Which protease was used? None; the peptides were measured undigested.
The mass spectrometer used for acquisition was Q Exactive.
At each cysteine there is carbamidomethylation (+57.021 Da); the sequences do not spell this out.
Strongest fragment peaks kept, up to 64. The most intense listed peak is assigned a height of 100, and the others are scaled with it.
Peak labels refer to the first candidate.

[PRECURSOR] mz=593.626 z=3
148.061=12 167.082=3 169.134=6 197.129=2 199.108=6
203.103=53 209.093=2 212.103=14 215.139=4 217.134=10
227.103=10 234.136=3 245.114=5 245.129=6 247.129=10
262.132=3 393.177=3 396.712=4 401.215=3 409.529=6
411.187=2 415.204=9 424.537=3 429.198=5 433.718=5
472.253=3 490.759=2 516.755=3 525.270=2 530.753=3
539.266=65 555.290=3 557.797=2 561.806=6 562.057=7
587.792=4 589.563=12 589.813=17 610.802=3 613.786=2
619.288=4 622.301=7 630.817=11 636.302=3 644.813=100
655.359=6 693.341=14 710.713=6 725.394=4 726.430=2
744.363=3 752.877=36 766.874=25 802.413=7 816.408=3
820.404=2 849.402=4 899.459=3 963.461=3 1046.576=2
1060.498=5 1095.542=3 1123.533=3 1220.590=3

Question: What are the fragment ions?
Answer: 148.061 = y1, 212.103 = int PN, 217.134 = int FP-CO, 245.129 = int FP, 247.129 = y2, 433.718 = b6^2, 530.753 = b8-NH3^2, 539.266 = b8^2, 555.290 = int PNPFV, 587.792 = b9^2, 636.302 = b10-NH3^2, 644.813 = b10^2, 693.341 = b11^2, 766.874 = b12^2, 816.408 = b13^2, 849.402 = b6-NH3

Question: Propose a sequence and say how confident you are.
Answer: RERYNFPNPNPFVE [0.99]

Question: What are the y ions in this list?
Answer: y1 and y2.

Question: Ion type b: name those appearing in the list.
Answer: b6, b8, b9, b10, b11, b12 and b13.

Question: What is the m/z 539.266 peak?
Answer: For m/z 539.266, the assignment is b8^2: the first 8 residues (RERYNFPN), charge 2+.

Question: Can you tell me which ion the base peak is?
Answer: The ion b10^2 gives the peak at m/z 644.813; it corresponds to the first 10 residues (RERYNFPNPN), charge 2+.